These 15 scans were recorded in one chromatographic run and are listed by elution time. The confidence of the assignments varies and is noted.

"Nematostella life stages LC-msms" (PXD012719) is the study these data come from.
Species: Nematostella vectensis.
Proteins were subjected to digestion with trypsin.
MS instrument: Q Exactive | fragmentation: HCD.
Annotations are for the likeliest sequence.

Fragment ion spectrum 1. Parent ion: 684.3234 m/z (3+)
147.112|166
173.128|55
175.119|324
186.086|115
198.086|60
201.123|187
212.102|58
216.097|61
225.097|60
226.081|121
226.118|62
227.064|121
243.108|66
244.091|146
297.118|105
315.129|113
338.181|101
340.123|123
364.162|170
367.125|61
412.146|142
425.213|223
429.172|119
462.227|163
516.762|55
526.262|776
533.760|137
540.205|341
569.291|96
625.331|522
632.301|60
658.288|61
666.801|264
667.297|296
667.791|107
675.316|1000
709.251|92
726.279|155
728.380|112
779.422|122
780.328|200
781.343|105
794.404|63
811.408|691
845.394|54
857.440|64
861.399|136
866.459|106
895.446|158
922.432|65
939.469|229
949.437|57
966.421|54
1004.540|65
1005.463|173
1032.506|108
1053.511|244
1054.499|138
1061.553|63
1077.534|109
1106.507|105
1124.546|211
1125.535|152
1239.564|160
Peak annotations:
ion	m/z
y1 +R	175.119
y4 +ESA	462.227
y6^2 +NV	338.181
y8 +GE	861.399
y10 +GS	1005.463
y11 +T	1106.507
b5	569.291
b7 +FE	845.394
b2-H2O	226.118
Call: DKEPVFEVTGSGENVESAR selected as M+1
Conf.: probable
Chemical formula: C86H136N24O34
Residues the ladder does not order: D1-V5, F6-E7, G10-S11, G12-E13, N14-V15, E16-A18

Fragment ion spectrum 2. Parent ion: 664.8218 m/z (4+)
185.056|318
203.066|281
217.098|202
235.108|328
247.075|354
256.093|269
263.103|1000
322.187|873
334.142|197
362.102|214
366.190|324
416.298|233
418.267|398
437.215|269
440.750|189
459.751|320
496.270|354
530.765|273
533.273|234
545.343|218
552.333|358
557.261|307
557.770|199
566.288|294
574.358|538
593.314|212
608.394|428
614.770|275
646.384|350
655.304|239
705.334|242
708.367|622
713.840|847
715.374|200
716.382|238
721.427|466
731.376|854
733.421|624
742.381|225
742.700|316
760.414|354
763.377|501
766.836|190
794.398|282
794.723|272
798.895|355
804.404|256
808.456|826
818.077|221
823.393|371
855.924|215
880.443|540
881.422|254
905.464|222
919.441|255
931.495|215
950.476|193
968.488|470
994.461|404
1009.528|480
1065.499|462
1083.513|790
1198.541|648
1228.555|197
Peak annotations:
ion	m/z
y3 +LKR	416.298
y4 +E	545.343
y5 +T	646.384
y6 +S	733.421
y7^2 +F	440.750
y8 +E	1009.528
y13^2	804.404
y19^3	794.398
y20^3 +A	818.077
b2 +DS	203.066
b13^2	766.836
y6-NH3	716.382
y8-H2O^2	496.270
y12-NH3^2	731.376
b2-H2O	185.056
b3-H2O	256.093
Call: DSAYSHEEKEENLLEFSTELKR selected as M+2
Conf.: probable
Chemical formula: C114H176N30O43
Residues the ladder does not order: D1-S2, Y4-K9, E10-L13, L20-R22

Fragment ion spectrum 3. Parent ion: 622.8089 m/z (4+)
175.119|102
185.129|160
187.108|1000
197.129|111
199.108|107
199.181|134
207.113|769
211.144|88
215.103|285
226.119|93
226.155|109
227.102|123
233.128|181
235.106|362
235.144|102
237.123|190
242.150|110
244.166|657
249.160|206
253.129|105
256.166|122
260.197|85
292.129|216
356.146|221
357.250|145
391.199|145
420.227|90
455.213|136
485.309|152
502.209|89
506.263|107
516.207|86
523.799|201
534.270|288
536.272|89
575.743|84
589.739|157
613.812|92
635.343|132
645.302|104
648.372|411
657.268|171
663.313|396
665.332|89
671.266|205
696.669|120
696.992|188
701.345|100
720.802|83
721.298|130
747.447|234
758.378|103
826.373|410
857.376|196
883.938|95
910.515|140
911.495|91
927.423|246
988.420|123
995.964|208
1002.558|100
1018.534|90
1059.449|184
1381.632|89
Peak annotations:
ion	m/z
y2 +LK	260.197
y3 +C[+57.0215]	420.227
y4 +N	534.270
y5 +E	663.313
y6 +Y	826.373
y7 +T	927.423
y11	1381.632
y15^2	883.938
b2 +DV	215.103
y5-H2O	645.302
y7-H2O^2	455.213
a2	187.108
internal PEE	356.146
internal VYDK	506.263
Call: DVYDKVGSLKPEEVTYENC[+57.0215]LK selected as M+2
Conf.: probable
Chemical formula: C109H172N26O38S
Residues the ladder does not order: D1-V2, Y3-V6, G7-K10, P11-V14, L20-K21

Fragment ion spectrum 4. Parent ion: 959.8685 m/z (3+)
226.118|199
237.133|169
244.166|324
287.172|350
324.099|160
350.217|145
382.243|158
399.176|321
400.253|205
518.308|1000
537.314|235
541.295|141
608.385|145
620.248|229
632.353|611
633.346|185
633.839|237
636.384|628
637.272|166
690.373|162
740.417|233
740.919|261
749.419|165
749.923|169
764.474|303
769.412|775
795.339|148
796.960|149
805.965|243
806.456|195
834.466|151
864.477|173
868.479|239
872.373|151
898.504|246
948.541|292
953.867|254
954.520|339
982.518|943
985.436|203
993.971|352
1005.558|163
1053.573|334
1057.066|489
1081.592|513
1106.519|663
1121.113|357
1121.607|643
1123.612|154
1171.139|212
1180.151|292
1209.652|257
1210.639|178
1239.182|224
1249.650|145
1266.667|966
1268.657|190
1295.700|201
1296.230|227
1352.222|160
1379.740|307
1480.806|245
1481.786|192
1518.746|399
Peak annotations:
ion	m/z
y4	518.308
y5 +N	632.353
y6 +H	769.412
y7 +V	868.479
y8 +N	982.518
y9 +V	1081.592
y9^2	541.295
y10 +Q	1209.652
y11 +G	1266.667
y11^2	633.839
y12 +L	1379.740
y12^2	690.373
y13 +T	1480.806
y13^2	740.919
y19^2	1057.066
y20^2 +K	1121.113
y22^2 +HV	1239.182
y23^2 +L	1295.700
b13^2	749.923
b14^2 +L	806.456
b17^2 +GQV	948.541
b18^2 +N	1005.558
b20^2 +VH	1123.612
b24^2	1352.222
y11-NH3	1249.650
b13-NH3	1481.786
precursor-H2O^3	953.867
internal HV	237.133
internal LHV	350.217
y20^2+i	1121.607
Call: TK[+58.0055]LHVKPSISTFTLGQVNVHNPFVR
Conf.: unlikely

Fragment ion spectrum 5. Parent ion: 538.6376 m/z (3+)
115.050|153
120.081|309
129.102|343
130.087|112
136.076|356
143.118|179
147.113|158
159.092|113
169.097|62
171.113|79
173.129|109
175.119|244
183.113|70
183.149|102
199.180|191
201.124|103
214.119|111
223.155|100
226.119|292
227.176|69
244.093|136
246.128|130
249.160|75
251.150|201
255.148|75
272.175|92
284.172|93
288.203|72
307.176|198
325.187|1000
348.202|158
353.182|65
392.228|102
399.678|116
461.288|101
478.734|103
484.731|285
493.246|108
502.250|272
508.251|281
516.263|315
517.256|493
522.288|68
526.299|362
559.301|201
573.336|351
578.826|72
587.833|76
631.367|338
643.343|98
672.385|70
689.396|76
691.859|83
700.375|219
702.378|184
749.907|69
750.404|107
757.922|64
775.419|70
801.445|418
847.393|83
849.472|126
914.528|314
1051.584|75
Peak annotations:
ion	m/z
y1 +R	175.119
y2 +L	288.203
y5 +PST	573.336
y6 +E	702.378
y7 +V	801.445
y8 +L	914.528
y9 +H	1051.584
y9^2	526.299
y11^2 +PL	631.367
y14^2 +N[-17.0265]GV	757.922
b4	353.182
b7 +PLH	700.375
y12-NH3^2	672.385
a2	169.097
a3	226.119
a4	325.187
internal PLH	348.202
internal PLHL	461.288
internal PLHLVE	689.396
Call: VN[-17.0265]GVPLHLVEPSTLR
Conf.: unlikely

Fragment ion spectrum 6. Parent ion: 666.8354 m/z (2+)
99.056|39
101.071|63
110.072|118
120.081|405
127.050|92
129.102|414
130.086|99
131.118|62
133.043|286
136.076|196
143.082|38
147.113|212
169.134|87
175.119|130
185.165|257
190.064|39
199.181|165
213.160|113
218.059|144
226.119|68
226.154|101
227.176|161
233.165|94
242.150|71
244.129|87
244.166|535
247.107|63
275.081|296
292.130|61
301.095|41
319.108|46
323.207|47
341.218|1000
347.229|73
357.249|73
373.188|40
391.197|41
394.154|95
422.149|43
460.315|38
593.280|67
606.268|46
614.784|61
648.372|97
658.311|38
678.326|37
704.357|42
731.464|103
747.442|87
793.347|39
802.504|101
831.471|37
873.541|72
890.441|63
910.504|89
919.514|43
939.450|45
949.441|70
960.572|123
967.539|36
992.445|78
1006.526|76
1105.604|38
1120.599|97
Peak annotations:
ion	m/z
y1 +K	147.113
y2 +P	244.166
y3 +P	341.218
y6 +TFD	704.357
y7 +W	890.441
b8	992.445
y1-H2O	129.102
y1-NH3	130.086
y2-H2O	226.154
y3-H2O	323.207
imm(F)	120.081
Call: [+43.0058]-GVDKWTFDPPK
Conf.: probable
Chemical formula: C62H89N15O18
Residues the ladder does not order: G1-K4, T6-D8

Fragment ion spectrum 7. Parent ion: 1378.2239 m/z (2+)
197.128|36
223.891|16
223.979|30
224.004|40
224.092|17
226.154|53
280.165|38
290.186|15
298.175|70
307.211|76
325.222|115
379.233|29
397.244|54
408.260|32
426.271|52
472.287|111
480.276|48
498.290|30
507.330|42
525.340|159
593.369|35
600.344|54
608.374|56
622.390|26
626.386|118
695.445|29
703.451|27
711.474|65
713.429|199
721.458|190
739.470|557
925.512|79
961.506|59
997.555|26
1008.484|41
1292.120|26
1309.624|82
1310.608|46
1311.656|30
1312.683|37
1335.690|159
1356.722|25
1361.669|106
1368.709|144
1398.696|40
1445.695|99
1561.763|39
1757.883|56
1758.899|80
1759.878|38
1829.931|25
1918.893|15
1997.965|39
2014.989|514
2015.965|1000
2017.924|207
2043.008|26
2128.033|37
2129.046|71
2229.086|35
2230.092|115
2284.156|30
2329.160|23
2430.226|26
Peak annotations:
ion	m/z
y4	472.287
y5 +Q	600.344
y6 +I	713.429
y8 +PD	925.512
y12	1311.656
y13 +S	1398.696
y14 +Y	1561.763
y16 +PV	1757.883
y18 +PC[+57.0215]	2014.989
y19 +I	2128.033
y20 +T	2229.086
b2 +KP	226.154
b3 +V	325.222
b4 +T	426.271
b5 +V	525.340
b6 +T	626.386
b7 +I	739.470
y18-NH3	1997.965
b3-H2O	307.211
b4-H2O	408.260
b5-H2O	507.330
b6-H2O	608.374
b7-H2O	721.458
a7	711.474
precursor-NH3^2	1368.709
internal PV	197.128
internal PVT-H2O	280.165
internal PVT	298.175
internal PVTV	397.244
internal PVTVT	498.290
y16+i	1758.899
y19+i	2129.046
y20+i	2230.092
Call: KPVTVTIPC[+57.0215]PVYSGQSNPDIQPSLR selected as M+2
Conf.: confident
Chemical formula: C121H197N33O38S
Residues the ladder does not order: K1-P2, P8-C9, P10-V11, G14-N17, P18-D19, P22-R25

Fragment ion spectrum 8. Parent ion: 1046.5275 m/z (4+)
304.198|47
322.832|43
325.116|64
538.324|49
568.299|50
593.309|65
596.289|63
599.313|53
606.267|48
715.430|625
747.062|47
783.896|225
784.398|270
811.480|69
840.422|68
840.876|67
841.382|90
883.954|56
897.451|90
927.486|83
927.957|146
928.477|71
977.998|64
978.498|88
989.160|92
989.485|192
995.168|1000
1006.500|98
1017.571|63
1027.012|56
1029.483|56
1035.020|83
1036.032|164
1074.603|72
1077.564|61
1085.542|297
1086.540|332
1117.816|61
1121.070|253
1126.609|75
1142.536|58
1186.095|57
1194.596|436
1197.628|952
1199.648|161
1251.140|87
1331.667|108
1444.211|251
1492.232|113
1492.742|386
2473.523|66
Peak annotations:
ion	m/z
y7	897.451
y14^2	783.896
y16^2 +SI	883.954
y17^2 +S	927.486
y18^2 +T	977.998
y19^2 +N	1035.020
y20^2 +T	1085.542
y21^2 +A	1121.070
y22^2 +F	1194.596
y23^2 +I	1251.140
y27^2	1492.232
y27^3	995.168
b7	811.480
b10 +DEA	1126.609
b11 +A	1197.628
b11^2	599.313
b15^2	840.422
y22-NH3^2	1186.095
internal PPQC[+57.0215]I	596.289
y14^2+i	784.398
y18^2+i	978.498
y27^2+i	1492.742
Call: HKLFTALDEAAPPQC[+57.0215]IFATNTSSIPVADISSVTNRHDR selected as M+3
Conf.: possible
Other candidates: HKLFTALDEAAPPQ[+0.9840]C[+57.0215]IFATNTSSIPVADISSVTNRHDR selected as M+2 [unlikely]
The extra dalton could be deamidation or an isotope peak.

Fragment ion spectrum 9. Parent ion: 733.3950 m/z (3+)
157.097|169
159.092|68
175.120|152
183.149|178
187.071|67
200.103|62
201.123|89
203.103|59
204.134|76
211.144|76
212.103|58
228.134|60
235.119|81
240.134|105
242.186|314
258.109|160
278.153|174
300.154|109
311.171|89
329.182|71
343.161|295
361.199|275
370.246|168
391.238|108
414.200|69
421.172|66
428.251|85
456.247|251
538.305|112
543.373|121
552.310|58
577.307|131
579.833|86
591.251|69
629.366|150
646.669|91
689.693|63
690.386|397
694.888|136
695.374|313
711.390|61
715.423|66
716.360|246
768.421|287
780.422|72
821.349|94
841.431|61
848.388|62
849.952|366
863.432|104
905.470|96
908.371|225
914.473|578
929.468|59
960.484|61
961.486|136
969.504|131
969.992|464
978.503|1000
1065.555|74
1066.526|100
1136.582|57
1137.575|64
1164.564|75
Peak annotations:
ion	m/z
y1 +R	175.120
y4 +IVR	543.373
y10^2	579.833
y11^2 +V	629.366
y12^2 +M	694.888
y13^2 +F	768.421
y14^2 +Y	849.952
y15^2 +E	914.473
y16^2 +Q	978.503
y17^3 +K	695.374
b2 +LK	242.186
b3 +Q	370.246
y15-H2O^2	905.470
y16-H2O^2	969.504
y16-NH3^2	969.992
internal QE	258.109
internal QEY	421.172
internal QDIV	456.247
Call: LKQEYFMVSATLQDIVRR selected as M+1
Conf.: confident
Chemical formula: C98H161N27O28S
Residues the ladder does not order: S9-D14, I15-R17

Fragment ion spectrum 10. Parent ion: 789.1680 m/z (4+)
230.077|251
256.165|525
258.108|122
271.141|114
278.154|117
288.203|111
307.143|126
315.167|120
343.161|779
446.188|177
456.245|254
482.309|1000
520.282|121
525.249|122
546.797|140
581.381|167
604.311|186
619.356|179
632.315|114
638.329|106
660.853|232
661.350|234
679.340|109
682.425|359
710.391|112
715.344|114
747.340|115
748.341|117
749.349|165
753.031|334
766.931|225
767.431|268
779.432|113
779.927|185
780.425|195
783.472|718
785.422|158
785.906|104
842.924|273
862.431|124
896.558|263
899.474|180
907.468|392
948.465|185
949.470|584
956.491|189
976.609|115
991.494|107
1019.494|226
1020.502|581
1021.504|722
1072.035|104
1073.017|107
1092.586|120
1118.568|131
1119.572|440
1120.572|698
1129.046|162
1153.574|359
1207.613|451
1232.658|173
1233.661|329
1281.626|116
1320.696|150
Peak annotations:
ion	m/z
y2 +LR	288.203
y4 +PP	482.309
y5 +V	581.381
y6 +T	682.425
y7 +T	783.472
y8 +L	896.558
b14^2	785.906
b15^2 +N	842.924
b16^2 +L	899.474
b17^2 +N	956.491
b20^2 +C[+57.0215]NA	1129.046
b20^3	753.031
Call: LPAEIGHMEHLQTLNLNC[+57.0215]NALTTVPPLR selected as M+1
Conf.: probable
Chemical formula: C137H226N40O41S2
Residues the ladder does not order: L1-L14, C18-A20, L27-R28

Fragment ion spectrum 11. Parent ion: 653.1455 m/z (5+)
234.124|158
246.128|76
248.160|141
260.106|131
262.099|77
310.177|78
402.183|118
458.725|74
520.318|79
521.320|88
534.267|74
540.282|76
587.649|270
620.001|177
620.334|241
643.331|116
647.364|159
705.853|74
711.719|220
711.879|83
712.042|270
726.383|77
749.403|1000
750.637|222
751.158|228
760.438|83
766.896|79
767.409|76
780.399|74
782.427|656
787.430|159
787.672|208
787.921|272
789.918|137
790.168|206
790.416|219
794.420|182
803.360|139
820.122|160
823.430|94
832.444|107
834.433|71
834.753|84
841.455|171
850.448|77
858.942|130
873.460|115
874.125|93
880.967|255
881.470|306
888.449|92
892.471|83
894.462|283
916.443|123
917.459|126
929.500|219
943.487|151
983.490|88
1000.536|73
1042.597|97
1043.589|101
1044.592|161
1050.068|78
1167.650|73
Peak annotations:
ion	m/z
y2 +TK	248.160
y6	647.364
y10	1167.650
y19^3	711.719
y20^3 +L	749.403
y21^3 +V	782.427
y22^3 +L	820.122
y23^3 +C[+57.0215]	873.460
y26^3 +RPQ	1000.536
b5	643.331
b6 +C[+57.0215]	803.360
b6^2	402.183
b7 +L	916.443
b7^2	458.725
b21^3	834.433
b14-H2O^2	789.918
b14-NH3^2	790.416
a2	234.124
a7	888.449
Call: NFRPQC[+57.0215]LVLSGRPAERPDLMYIASQLTK selected as M+1
Conf.: probable
Chemical formula: C143H234N42O41S2
Residues the ladder does not order: N1-F2, R3-Q5, S10-D18, L19-Y21, A23-L26, T27-K28

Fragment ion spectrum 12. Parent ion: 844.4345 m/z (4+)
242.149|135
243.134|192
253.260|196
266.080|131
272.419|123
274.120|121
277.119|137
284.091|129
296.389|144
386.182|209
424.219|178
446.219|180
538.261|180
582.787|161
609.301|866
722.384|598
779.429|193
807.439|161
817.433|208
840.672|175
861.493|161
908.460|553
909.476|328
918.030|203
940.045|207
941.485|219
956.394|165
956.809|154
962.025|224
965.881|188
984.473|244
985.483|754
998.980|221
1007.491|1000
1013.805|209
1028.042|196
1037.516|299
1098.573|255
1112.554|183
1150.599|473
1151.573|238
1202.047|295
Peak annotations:
ion	m/z
y3 +NYK	424.219
y4 +N	538.261
y5 +A	609.301
y6 +L	722.384
y7 +W	908.460
y8 +E	1037.516
y9 +L	1150.599
b3 +THF	386.182
b18^2	1007.491
b20^2 +PL	1112.554
y7-NH3^2	446.219
b18-NH3^2	998.980
internal EL	243.134
Call: THFIDSESGVELELVDKNPLLEWLANNYK selected as M+1
Conf.: probable
Chemical formula: C153H233N37O49
Residues the ladder does not order: T1-F3, I4-N18, P19-L20, N27-K29

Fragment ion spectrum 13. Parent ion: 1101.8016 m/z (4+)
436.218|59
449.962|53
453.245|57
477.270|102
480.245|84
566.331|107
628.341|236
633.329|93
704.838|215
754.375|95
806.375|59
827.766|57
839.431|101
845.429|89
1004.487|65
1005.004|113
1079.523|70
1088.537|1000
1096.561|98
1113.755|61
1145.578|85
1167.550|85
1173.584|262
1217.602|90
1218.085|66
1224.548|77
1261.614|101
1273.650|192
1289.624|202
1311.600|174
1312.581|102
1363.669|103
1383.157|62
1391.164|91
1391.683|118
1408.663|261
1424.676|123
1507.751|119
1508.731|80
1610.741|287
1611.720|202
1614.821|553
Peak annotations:
ion	m/z
y4	480.245
y13	1610.741
y17^2	1004.487
y19^2 +PA	1088.537
y21^2 +GI	1173.584
y26^2	1391.164
b5	633.329
b7 +PD	845.429
b12	1408.663
b12^2	704.838
b13 +V	1507.751
b13^2	754.375
b15^2 +LG	839.431
y19-H2O^2	1079.523
b24-NH3^2	1217.602
b25-H2O^2	1273.650
precursor-H2O^4	1096.561
internal PAGIN	453.245
internal PAGINI	566.331
Call: DTFLRPDFTSLDVLGFGSSGIPAGINIPNYDEIRQDEGFK selected as M+3
Conf.: probable
Chemical formula: C198H298N50O64
Residues the ladder does not order: D1-R5, P6-D7, F8-D12, F16-S19, G20-I21, P22-A23, G24-I27, P28-D36, E37-K40

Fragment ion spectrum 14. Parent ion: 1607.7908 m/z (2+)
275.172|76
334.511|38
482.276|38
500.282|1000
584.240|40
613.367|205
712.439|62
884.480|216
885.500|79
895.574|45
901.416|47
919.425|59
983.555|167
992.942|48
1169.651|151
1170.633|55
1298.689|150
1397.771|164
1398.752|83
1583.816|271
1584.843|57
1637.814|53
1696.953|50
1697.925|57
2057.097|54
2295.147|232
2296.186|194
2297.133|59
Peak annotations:
ion	m/z
y2 +QK	275.172
y4 +PQ	500.282
y5 +L	613.367
y6 +V	712.439
y8 +GD	884.480
y9 +V	983.555
y11 +SV	1169.651
y12 +E	1298.689
y13 +V	1397.771
y14 +W	1583.816
y15 +L	1696.953
y21	2295.147
b9	919.425
y4-H2O	482.276
b9-H2O	901.416
Call: TLGC[+57.0215]TSLDAPDDAEALWVESVVGDVLPQQK selected as M+1
Conf.: probable
Chemical formula: C139H221N35O50S
Residues the ladder does not order: T1-A9, P10-A15, S20-V21, G23-D24, P27-Q28, Q29-K30

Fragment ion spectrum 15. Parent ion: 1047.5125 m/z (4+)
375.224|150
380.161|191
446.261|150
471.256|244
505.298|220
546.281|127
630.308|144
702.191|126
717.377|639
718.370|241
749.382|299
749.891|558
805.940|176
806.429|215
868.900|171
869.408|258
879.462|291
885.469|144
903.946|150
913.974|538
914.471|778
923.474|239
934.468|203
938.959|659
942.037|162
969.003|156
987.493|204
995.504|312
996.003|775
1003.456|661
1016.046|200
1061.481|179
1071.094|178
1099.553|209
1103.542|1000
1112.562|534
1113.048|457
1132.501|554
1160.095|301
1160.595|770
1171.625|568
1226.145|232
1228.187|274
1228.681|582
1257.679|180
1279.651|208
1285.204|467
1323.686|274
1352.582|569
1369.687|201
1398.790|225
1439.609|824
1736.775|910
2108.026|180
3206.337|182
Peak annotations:
ion	m/z
y3 +EVK	375.224
y4 +A	446.261
y8	1003.456
y9 +E	1132.501
y11 +GY	1352.582
y12 +S	1439.609
y15 +PSI	1736.775
y15^2	868.900
b3 +TMF	380.161
b17^2	938.959
b18^2 +I	995.504
b20^2 +FS	1112.562
b20-H2O^2	1103.542
b21-H2O^2	1160.095
b21-NH3^2	1160.595
y15^2+i	869.408
b18^2+i	996.003
Call: TMFPGFIEPHQHAIQAAIFSILPSISGYEC[+57.0215]FSYAEVK selected as M+1
Conf.: possible
Other candidates: TMFPGFIEPHQHAIQ[+0.9840]AAIFSILPSISGYEC[+57.0215]FSYAEVK [unlikely]; TMFPGFIEPHQ[+0.9840]HAIQAAIFSILPSISGYEC[+57.0215]FSYAEVK [unlikely]